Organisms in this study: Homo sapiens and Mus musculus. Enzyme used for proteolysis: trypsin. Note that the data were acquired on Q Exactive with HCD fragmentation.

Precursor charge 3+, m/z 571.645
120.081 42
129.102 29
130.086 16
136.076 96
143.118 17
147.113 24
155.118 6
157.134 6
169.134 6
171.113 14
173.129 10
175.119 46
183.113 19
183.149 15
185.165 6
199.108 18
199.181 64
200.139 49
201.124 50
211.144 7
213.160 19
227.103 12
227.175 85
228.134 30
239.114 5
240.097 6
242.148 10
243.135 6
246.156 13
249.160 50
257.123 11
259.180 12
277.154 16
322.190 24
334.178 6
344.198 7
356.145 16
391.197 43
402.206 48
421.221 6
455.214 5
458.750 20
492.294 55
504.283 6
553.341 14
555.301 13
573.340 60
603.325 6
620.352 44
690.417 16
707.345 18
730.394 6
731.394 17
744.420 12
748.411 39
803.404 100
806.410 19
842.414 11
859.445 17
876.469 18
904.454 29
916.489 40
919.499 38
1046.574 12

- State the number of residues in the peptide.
  Residue count: 14.

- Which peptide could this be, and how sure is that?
  YINLYGLQQQGIFR
Confidence: almost certain, 99%
Lower-ranked matches: nothing close

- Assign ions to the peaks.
  175.119 (y1 +R) | 322.190 (y2 +F) | 492.294 (y4 +GI) | 620.352 (y5 +Q) | 748.411 (y6 +Q) | 876.469 (y7 +Q) | 1046.574 (y9 +GL) | 277.154 (b2 +YI) | 391.197 (b3 +N) | 504.283 (b4 +L) | 603.325 (y5-NH3) | 859.445 (y7-NH3) | 707.345 (b6-NH3) | 249.160 (a2) | 334.178 (internal LYG) | 120.081 (imm F) | 136.076 (imm Y)

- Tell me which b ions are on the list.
  b2, b3 and b4.

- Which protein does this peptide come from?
  SLIT-ROBO Rho GTPase-activating protein 3 (SRGAP3, O43295, Homo sapiens), residues 529 to 542.